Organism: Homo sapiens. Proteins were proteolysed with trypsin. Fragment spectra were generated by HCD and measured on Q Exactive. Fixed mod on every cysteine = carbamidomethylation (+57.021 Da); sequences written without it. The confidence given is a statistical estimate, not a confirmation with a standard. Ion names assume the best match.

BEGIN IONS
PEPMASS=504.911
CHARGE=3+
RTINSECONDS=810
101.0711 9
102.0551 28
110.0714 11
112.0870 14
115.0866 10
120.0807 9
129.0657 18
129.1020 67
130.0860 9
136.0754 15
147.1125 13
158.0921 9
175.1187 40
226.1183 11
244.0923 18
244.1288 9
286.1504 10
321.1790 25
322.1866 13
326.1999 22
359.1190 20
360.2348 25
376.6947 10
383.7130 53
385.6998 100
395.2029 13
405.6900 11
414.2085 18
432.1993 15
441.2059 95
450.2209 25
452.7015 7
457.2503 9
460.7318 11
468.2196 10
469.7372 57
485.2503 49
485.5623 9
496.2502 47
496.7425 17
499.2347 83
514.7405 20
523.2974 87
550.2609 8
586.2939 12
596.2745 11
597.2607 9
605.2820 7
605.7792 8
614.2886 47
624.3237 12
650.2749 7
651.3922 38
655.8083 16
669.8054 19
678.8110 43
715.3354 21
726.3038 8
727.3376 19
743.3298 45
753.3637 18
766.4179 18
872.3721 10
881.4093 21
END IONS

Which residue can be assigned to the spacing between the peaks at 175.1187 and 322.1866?
The interval measures 147.0679 and matches phenylalanine (F), residue mass 147.0684.

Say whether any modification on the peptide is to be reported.
No, none.

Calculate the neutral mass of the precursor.
1511.711 Da, calculated as (m/z − 1.00728) × 3.

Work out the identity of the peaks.
175.1187  y1 +R
322.1866  y2 +F
321.1790  y4^2+ +RY
385.6998  y5^2+ +E
450.2209  y6^2+ +E
550.2609  y8^2+ +AE
678.8110  y10^2+ +EQ
286.1504  b2 +RE
414.2085  b3 +Q
485.2503  b4 +A
614.2886  b5 +E
743.3298  b6 +E
872.3721  b7 +E
514.7405  b8^2+ +R
596.2745  b9^2+ +Y
669.8054  b10^2+ +F
158.0921  y1-NH3
624.3237  y4-NH3
753.3637  y5-NH3
376.6947  y5-H2O^2+
605.2820  y9-H2O^2+
605.7792  y9-NH3^2+
468.2196  b4-NH3
597.2607  b5-NH3
726.3038  b6-NH3
457.2503  a4
586.2939  a5
715.3354  a6
499.2347  precursor-NH3^3+
101.0711  imm(Q)
102.0551  imm(E)
112.0870  imm(R-NH3)
120.0807  imm(F)
136.0754  imm(Y)

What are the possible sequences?
REQAEEERYFR - almost certain, 99%